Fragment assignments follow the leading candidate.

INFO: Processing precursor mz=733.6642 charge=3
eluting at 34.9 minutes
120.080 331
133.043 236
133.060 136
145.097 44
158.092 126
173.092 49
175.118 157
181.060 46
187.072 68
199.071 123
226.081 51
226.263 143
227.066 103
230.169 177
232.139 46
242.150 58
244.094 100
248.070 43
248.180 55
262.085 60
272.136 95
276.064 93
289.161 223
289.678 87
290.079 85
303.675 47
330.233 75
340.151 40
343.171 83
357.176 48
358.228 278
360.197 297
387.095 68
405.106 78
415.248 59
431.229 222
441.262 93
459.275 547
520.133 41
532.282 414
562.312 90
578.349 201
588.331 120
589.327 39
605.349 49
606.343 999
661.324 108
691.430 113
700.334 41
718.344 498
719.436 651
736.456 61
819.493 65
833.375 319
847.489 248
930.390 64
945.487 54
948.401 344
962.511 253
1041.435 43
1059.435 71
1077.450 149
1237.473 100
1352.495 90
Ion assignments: 606.343 (b3); 459.275 (b2); 718.344 (y8); 532.282 (y6); 948.401 (y10); 120.080 (immonium F); 833.375 (y9); 360.197 (y4); 358.228 (b1); 962.511 (b6); 847.489 (b5); 133.043 (immonium C(cam)); 289.161 (y3); 578.349 (a3); 230.169 (whole tag); 175.118 (y1); 1077.450 (y11); 158.092 (y1-NH3); 588.331 (b3-H2O); 661.324 (y7); 1237.473 (y12); 244.094 (int(QD)); 272.136 (y3-NH3); 276.064 (int(DC[Carbamidomethyl])); 441.262 (b2-H2O); 1352.495 (y13); 290.079 (int(C[Carbamidomethyl]E)); 343.171 (y4-NH3); 405.106 (int(DC[Carbamidomethyl]E)); 330.233 (a1); 1059.435 (y11-H2O); 387.095 (int(DC[Carbamidomethyl]E-H2O)); 187.072 (int(GE)); 819.493 (a5); 930.390 (y10-H2O); 262.085 (int(C[Carbamidomethyl]E-CO)); 242.150 (int(LQ)); 945.487 (b6-NH3); 173.092 (int(TA)); 357.176 (int(LQD)); 232.139 (y2); 145.097 (int(TA-CO)); 248.070 (int(DC[Carbamidomethyl]-CO)); 520.133 (int(DC[Carbamidomethyl]ED)); 700.334 (y8-H2O)
Rank 1: [TMT6plex]-QTFLQDC[Carbamidomethyl]EDDGETAAGGR
Certainty: confident
Modifications: a TMT 6/10/11-plex tag on the N-terminus and carbamidomethylation on C7 | Molecular formula: C86[13C]4H140N25[15N]O36S | Mass error: -1.9 ppm | Intensity explained: 78% | From protein: Protein IMPACT (IMPACT, Q9P2X3) | Residues whose order the peaks leave open: L4-Q5, T13-A14

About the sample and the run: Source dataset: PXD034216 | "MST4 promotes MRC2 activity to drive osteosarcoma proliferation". Origin (species): Homo sapiens. Experimental condition: strain: SaOS-2; material: osteosarcoma cells; tmt mix: MST4 overexpression and empty vector control, three replicates each. The enzyme used for digestion was trypsin. The peptide ions were fragmented by HCD; the mass spectrometer was Orbitrap Fusion.